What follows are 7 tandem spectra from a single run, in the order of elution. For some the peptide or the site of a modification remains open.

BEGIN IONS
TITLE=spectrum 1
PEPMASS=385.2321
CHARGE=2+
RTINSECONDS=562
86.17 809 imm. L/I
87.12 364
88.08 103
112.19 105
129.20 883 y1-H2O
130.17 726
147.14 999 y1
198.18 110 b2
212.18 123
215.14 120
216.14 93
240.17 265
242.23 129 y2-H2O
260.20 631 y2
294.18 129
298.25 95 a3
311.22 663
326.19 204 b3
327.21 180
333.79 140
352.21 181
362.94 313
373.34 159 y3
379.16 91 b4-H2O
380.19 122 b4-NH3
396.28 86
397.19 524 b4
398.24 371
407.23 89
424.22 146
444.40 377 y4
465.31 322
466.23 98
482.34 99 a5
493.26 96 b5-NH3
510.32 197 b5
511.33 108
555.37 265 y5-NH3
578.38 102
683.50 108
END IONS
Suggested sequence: NT(-h2o)QAILK (probable, 85%)

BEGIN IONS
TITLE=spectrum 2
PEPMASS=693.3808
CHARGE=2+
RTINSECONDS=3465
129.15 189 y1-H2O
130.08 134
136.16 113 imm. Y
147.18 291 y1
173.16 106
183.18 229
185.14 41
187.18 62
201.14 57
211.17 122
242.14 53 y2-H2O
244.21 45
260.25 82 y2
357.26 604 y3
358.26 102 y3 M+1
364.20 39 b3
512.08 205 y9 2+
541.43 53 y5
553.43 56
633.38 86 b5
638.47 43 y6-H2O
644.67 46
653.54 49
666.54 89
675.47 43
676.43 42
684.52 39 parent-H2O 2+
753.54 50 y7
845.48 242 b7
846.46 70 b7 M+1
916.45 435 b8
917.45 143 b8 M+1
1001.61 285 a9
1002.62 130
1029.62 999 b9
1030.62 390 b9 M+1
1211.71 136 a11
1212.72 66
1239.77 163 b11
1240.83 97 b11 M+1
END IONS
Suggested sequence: (fo)-GYDLRPDAIPIK (likely, 70%)

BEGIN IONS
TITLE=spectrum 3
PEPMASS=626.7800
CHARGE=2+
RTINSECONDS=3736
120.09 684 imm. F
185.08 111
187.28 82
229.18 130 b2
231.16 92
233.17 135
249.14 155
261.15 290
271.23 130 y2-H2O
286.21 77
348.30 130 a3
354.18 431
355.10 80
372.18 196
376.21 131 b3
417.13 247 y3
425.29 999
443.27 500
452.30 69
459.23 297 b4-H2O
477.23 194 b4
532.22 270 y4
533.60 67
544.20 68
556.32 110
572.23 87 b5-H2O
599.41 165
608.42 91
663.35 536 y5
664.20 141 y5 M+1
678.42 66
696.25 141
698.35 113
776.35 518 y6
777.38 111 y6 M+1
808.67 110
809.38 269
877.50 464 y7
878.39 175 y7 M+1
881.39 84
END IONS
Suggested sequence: (fo)-EAFTIMDQNR (probable, 90%)

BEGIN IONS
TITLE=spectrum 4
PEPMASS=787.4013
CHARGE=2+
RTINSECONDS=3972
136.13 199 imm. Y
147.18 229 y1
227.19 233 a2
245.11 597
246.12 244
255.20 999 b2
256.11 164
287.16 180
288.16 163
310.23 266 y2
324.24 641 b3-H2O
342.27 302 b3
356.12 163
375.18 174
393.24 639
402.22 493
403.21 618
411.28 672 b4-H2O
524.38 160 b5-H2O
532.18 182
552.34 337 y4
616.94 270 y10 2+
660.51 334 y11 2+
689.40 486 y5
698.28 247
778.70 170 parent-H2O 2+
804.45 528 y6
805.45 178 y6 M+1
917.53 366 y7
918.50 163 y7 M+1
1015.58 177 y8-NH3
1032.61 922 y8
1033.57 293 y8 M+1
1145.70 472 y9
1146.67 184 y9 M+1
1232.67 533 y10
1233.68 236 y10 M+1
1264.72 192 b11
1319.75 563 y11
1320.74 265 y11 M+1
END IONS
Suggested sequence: (fo)-LLSSLDIDHNQYK (probable, 85%)

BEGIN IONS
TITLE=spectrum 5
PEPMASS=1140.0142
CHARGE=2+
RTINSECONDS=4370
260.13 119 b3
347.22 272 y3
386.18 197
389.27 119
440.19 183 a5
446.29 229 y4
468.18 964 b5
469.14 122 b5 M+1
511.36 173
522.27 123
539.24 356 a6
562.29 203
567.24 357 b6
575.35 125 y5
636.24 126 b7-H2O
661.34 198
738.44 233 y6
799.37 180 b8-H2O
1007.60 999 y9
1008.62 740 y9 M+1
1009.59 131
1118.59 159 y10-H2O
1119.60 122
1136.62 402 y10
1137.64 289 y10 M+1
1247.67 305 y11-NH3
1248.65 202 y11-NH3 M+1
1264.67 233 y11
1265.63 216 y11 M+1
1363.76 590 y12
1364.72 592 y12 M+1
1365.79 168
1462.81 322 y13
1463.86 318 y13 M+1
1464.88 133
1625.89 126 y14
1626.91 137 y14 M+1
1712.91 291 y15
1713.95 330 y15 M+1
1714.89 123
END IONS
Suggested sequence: DGSC(triox)GVSYVVQEPGDYEVSIK (probable, 85%)

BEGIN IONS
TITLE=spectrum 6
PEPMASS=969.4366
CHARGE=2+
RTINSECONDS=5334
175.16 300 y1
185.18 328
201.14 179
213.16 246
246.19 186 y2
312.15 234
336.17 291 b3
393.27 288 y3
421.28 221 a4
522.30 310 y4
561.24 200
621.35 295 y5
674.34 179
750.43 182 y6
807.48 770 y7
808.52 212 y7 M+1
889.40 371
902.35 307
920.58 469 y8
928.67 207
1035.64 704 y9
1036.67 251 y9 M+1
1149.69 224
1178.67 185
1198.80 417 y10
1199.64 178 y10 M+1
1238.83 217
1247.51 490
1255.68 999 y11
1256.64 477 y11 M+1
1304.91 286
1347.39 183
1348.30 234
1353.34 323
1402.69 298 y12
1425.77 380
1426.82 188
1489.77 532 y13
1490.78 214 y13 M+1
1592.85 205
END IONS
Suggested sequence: AC(triox)LISM(ox)GYDLGEVEFAR (probable, 85%)

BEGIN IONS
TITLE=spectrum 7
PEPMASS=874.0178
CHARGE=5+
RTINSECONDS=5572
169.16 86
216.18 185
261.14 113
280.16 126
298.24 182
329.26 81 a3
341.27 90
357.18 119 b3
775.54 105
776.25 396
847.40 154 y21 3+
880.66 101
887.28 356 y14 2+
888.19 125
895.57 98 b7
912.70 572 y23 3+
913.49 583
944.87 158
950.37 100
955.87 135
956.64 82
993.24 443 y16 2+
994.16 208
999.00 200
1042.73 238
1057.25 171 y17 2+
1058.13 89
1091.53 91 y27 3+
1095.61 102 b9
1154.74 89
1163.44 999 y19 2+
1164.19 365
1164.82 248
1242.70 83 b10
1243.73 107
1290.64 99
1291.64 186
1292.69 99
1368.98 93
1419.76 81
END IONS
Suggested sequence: LNEIDFYEAFMEEPVTIPDKPN(deam)SEEEIVNFVEEHRR (possible, 50%); or LNEIDFYEAFMEEPVTIPDKPNSEEEIVN(deam)FVEEHRR (unlikely, 30%)

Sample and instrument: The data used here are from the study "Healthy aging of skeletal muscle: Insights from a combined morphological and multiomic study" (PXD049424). Source species: Homo sapiens. The sample: material: skeletal muscle biopsy; clinical group: healthy (no neuromuscular disorder); extract: whole tissue protein lysate, tryptic digest. The digestion used trypsin. The mass spectrometer used was Orbitrap Fusion Lumos, with HCD as the fragmentation method. Low-resolution MS/MS; allow 0.5 m/z on fragment masses.